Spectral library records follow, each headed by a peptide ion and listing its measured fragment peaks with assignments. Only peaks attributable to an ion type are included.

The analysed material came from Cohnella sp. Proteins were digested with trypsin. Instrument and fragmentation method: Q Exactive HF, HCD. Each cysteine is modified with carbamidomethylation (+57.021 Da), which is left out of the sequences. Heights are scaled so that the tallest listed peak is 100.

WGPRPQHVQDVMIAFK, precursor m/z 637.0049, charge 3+
104.053 50 Imm-M
110.072 55 Imm-H
120.081 100 Imm-F
129.103 89 y1-H2O
130.087 37 y1-NH3
147.113 82 y1
159.092 34 Imm-W
294.182 30 y2
430.220 47 b7 2+
479.754 25 b8 2+
601.299 47 b10 2+
609.342 50 y5
631.331 31 precursor-NH3 3+
650.831 64 b11 2+
716.351 71 b12 2+
859.433 33 b7
951.499 33 y8
Conf.: 0.99

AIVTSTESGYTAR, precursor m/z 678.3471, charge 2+
157.134 71 a2
173.129 11 internal-VT-CO
175.119 11 y1
183.113 5 internal-VT-H2O
185.129 100 b2
189.087 5 internal-TS
201.124 23 internal-VT
284.197 23 b3
347.204 5 y3
385.245 12 b4
454.266 6 b5-H2O
567.289 14 y5
577.277 5 y11-H2O 2+
654.321 35 y6
783.364 25 y7
884.412 37 y8
971.445 62 y9
1054.485 5 y10-H2O
1072.492 87 y10
1171.559 32 y11
Conf.: 0.99

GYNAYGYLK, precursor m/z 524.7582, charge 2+
129.103 26 y1-H2O
130.086 13 y1-NH3
136.076 61 Imm-Y
147.113 26 y1
193.097 100 a2
221.092 18 b2
260.197 11 y2
335.136 11 b3
406.172 6 b4
480.283 21 y4
643.347 27 y5
714.383 18 y6
811.399 12 y7-NH3
828.424 33 y7
Conf.: 0.99